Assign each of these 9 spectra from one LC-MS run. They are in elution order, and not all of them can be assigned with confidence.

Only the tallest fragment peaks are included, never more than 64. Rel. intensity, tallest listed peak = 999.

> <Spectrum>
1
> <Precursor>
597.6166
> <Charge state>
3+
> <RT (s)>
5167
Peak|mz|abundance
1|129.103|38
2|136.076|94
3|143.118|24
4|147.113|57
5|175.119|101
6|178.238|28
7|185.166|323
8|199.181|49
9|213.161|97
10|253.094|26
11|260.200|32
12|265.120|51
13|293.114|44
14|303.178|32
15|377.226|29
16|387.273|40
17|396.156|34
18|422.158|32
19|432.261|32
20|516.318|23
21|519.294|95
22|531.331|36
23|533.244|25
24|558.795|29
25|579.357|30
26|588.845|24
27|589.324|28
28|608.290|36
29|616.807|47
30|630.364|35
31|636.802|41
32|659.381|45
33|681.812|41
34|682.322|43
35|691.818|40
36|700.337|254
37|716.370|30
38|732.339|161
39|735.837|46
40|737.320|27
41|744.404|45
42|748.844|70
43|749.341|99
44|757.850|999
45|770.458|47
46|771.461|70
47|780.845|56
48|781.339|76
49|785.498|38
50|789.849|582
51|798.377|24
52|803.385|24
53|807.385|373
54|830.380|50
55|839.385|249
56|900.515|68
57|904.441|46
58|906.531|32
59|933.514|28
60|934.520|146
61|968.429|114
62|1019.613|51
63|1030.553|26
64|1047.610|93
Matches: none found

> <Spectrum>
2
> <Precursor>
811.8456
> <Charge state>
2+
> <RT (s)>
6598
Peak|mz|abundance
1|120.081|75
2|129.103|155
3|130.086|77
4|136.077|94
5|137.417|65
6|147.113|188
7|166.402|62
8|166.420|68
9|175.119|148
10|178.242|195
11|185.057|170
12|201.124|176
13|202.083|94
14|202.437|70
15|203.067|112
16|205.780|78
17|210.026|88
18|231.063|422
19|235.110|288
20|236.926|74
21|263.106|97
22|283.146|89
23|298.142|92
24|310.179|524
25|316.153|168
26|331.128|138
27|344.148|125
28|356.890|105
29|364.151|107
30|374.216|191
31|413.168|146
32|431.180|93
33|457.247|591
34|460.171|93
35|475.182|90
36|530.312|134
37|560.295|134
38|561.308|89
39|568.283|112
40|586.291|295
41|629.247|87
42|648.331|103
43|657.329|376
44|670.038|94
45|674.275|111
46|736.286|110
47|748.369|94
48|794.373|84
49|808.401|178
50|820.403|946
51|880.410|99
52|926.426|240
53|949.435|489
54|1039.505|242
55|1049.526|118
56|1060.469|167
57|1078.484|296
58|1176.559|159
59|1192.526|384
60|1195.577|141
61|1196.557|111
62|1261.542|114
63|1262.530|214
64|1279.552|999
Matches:
#1 DDISNEEYAEFYK: 0.99
Molecular formula: C72H99N15O28; Peptide ends: one end was not made by the enzyme
Ion assignments: 147.113 -> y1, 310.179 -> y2, 457.247 -> y3, 586.291 -> y4, 657.329 -> y5, 820.403 -> y6, 949.435 -> y7, 1078.484 -> y8, 1192.526 -> y9, 1279.552 -> y10, 231.063 -> b2, 344.148 -> b3, 431.180 -> b4, 674.275 -> b6, 129.103 -> y1-H2O, 130.086 -> y1-NH3, 568.283 -> y4-H2O, 1060.469 -> y8-H2O, 1261.542 -> y10-H2O, 1262.530 -> y10-NH3, 413.168 -> b4-H2O, 203.067 -> a2, 316.153 -> a3, 201.124 -> int IS, 202.083 -> int SN, 235.110 -> int YA, 331.128 -> int SNE, 364.151 -> int EYA, 460.171 -> int SNEE, 120.081 -> immonium F, 136.077 -> immonium Y

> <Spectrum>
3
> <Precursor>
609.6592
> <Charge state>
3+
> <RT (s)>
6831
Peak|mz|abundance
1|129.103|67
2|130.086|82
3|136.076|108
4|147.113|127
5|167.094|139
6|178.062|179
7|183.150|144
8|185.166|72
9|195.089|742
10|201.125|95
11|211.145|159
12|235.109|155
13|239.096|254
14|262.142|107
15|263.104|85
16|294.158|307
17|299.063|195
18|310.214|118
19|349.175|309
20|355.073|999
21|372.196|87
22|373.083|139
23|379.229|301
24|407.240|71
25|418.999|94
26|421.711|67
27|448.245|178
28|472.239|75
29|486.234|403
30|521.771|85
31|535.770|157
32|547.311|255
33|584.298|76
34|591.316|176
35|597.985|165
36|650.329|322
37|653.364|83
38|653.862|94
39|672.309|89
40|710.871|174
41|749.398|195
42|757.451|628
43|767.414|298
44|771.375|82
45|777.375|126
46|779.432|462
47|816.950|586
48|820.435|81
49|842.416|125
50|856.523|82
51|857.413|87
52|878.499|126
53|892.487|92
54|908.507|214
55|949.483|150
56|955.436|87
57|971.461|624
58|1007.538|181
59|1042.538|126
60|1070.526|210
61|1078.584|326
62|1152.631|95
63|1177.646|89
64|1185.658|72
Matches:
#1 GHVIDQVAEVPLVVSDK with a sodium ion in place of a proton (+21.982 Da); the site is not settled: 0.90
Ion assignments: 147.113 -> y1, 262.142 -> y2, 349.175 -> y3, 448.245 -> y4, 547.311 -> y5, 757.451 -> y7, 379.229 -> y7^2+, 856.523 -> y8, 1007.538 -> y9, 1078.584 -> y10, 1177.646 -> y11, 653.364 -> y12^2+, 710.871 -> y13^2+, 767.414 -> y14^2+, 816.950 -> y15^2+, 195.089 -> b2, 294.158 -> b3, 407.240 -> b4, 650.329 -> b6, 749.398 -> b7, 820.435 -> b8, 971.461 -> b9, 486.234 -> b9^2+, 1070.526 -> b10, 535.770 -> b10^2+, 584.298 -> b11^2+, 129.103 -> y1-H2O, 130.086 -> y1-NH3, 167.094 -> a2, 1042.538 -> a10, 183.150 -> int PL-CO, 211.145 -> int PL, 310.214 -> int VPL, 653.862 -> y12^2+ isotope

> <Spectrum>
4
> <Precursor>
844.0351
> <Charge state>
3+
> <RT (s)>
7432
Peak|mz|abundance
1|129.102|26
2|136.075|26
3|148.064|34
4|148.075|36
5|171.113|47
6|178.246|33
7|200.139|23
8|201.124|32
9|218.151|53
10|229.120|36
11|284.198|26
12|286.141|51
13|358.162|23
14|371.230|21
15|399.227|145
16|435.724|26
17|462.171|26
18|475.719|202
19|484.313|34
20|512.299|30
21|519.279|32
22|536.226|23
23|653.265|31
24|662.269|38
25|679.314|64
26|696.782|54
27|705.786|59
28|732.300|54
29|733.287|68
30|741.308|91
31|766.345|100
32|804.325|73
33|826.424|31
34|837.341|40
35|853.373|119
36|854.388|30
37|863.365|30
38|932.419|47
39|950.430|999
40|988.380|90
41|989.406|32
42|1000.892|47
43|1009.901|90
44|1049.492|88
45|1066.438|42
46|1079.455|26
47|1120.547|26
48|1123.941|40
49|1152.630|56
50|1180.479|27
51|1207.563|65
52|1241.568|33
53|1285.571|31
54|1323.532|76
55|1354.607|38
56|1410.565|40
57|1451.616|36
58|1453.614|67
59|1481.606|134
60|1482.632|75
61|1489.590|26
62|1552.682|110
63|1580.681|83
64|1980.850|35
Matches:
#1 LGLDIGDDEIEDSAVPSSC(cam)TAEAK plus a potassium ion in place of a proton (+37.956 Da), site not determined: 0.90
Ion assignments: 218.151 -> y2, 519.279 -> y5, 679.314 -> y6, 766.345 -> y7, 853.373 -> y8, 950.430 -> y9, 475.719 -> y9^2+, 1049.492 -> y10, 1120.547 -> y11, 1207.563 -> y12, 1451.616 -> y14, 1009.901 -> y19^2+, 1066.438 -> y20^2+, 1123.941 -> y21^2+, 1180.479 -> y22^2+, 171.113 -> b2, 284.198 -> b3, 399.227 -> b4, 512.299 -> b5, 837.341 -> b8, 1079.455 -> b10, 1323.532 -> b12, 1410.565 -> b13, 1481.606 -> b14, 1580.681 -> b15, 129.102 -> y1-H2O, 200.139 -> y2-H2O, 201.124 -> y2-NH3, 662.269 -> y6-NH3, 932.419 -> y9-H2O, 1000.892 -> y19-H2O^2+, 371.230 -> a4, 484.313 -> a5, 1453.614 -> a14, 1552.682 -> a15, 229.120 -> int LD, 286.141 -> int GLD, 358.162 -> int DEI

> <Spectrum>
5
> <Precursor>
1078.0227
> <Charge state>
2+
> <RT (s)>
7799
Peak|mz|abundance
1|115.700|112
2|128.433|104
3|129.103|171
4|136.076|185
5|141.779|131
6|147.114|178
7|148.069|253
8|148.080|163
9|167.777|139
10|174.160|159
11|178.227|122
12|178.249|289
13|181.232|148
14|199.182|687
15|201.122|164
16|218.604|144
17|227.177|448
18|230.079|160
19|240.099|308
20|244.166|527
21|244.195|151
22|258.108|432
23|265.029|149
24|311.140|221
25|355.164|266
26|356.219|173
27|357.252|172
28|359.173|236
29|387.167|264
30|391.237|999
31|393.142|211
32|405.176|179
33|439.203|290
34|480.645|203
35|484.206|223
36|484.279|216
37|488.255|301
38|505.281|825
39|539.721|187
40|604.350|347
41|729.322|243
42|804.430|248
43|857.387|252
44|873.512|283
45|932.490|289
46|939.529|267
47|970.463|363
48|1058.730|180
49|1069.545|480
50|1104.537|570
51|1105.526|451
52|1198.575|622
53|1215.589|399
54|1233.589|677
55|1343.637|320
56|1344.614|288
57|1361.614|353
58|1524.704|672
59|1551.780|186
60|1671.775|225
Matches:
#1 LIEQFYQQ(deam)GDQAEVNPFK: 0.90
Molecular formula: C98H143N23O32
Ion assignments: 147.114 -> y1, 391.237 -> y3, 505.281 -> y4, 604.350 -> y5, 804.430 -> y7, 932.490 -> y8, 1104.537 -> y10, 1233.589 -> y11, 1524.704 -> y13, 1671.775 -> y14, 227.177 -> b2, 356.219 -> b3, 484.279 -> b4, 129.103 -> y1-H2O, 488.255 -> y4-NH3, 1343.637 -> y12-H2O, 1344.614 -> y12-NH3, 199.182 -> a2, 240.099 -> int EQ-H2O, 258.108 -> int EQ, 311.140 -> int FY, 359.173 -> int NPF, 439.203 -> int QFY, 136.076 -> immonium Y

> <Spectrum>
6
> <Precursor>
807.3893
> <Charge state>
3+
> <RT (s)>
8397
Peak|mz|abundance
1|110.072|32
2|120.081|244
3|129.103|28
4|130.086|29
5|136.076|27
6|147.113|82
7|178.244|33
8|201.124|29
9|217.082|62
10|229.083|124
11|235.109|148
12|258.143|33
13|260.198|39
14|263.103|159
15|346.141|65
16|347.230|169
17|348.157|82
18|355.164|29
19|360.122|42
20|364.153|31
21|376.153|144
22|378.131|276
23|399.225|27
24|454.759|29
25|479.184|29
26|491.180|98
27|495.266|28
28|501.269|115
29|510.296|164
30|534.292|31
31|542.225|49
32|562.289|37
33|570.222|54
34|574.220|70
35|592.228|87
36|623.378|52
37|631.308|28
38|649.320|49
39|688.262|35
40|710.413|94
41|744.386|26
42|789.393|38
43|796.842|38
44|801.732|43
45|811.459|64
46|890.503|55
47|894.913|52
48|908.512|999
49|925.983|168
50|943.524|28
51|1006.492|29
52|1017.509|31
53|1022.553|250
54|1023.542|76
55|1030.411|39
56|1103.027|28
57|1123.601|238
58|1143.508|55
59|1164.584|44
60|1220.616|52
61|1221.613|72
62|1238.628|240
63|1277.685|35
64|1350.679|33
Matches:
#1 TDSEHPFSEILAQDLTLPQEK and a sodium ion in place of a proton (+21.982 Da), position not fixed by the fragments: 0.40
Ion assignments: 147.113 -> y1, 501.269 -> y4, 1164.584 -> y10, 1277.685 -> y11, 925.983 -> y16^2+, 217.082 -> b2, 570.222 -> b5, 1030.411 -> b9, 1143.508 -> b10, 796.842 -> b14^2+, 129.103 -> y1-H2O, 130.086 -> y1-NH3, 258.143 -> y2-H2O, 811.459 -> y7-NH3, 894.913 -> b16-H2O^2+, 542.225 -> a5, 346.141 -> int FSE-H2O, 355.164 -> int PQE, 364.153 -> int FSE, 110.072 -> immonium H, 120.081 -> immonium F

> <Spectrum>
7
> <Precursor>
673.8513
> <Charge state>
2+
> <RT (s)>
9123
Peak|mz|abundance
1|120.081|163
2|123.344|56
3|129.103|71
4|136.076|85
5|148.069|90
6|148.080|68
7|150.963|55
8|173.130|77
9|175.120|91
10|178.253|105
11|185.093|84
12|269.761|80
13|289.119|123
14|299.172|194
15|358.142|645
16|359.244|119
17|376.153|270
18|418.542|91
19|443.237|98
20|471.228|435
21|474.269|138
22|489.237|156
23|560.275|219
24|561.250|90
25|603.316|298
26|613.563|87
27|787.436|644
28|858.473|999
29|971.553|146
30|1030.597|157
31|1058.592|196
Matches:
#1 (fo)-YPSLAIAEDIAR: 0.90
Molecular formula: C60H95N15O20
Ion assignments: 175.120 -> y1, 359.244 -> y3, 474.269 -> y4, 603.316 -> y5, 787.436 -> y7, 858.473 -> y8, 971.553 -> y9, 1058.592 -> y10, 289.119 -> b2, 376.153 -> b3, 489.237 -> b4, 560.275 -> b5, 358.142 -> b3-H2O, 471.228 -> b4-H2O, 185.093 -> int PS, 136.076 -> immonium Y

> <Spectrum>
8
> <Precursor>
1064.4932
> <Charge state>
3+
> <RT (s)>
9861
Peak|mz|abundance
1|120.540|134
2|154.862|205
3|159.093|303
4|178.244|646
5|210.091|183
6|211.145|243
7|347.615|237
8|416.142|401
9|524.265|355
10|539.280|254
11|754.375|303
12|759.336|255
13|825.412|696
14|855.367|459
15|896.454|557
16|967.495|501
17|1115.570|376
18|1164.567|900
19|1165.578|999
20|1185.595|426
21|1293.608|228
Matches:
#1 NEQAM(ox)YGPFFGSLGVTSAMAFAAAGSAYGTAK isolated at M+2: 0.30
#2 NEQAMYGPFFGSLGVTSAM(ox)AFAAAGSAYGTAK isolated at M+2: 0.25
Same sequence; the site is what is uncertain.
Ion assignments, assuming the first: 539.280 -> y5, 754.375 -> y8, 825.412 -> y9, 896.454 -> y10, 967.495 -> y11, 1185.595 -> y13

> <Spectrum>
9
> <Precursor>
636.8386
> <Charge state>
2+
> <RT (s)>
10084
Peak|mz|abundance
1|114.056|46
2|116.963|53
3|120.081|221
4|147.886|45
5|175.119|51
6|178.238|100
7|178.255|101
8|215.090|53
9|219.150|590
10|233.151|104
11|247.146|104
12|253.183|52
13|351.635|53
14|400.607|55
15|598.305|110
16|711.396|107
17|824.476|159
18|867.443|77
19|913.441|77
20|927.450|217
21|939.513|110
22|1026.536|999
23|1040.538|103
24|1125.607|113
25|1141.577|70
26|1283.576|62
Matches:
#1 FVSDIITEITL plus a sodium ion in place of a proton (+21.982 Da), site not determined: 0.90
Ion assignments: 233.151 -> y2, 598.305 -> y5, 711.396 -> y6, 824.476 -> y7, 939.513 -> y8, 1026.536 -> y9, 1125.607 -> y10, 247.146 -> b2, 927.450 -> b8, 1040.538 -> b9, 1141.577 -> b10, 219.150 -> a2, 120.081 -> immonium F

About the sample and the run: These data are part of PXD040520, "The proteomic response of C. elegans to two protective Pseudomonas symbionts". The biological source of the sample is Caenorhabditis elegans. Digestion protease: trypsin. For these measurements the instrument was Orbitrap Fusion Lumos and fragmentation was done by HCD.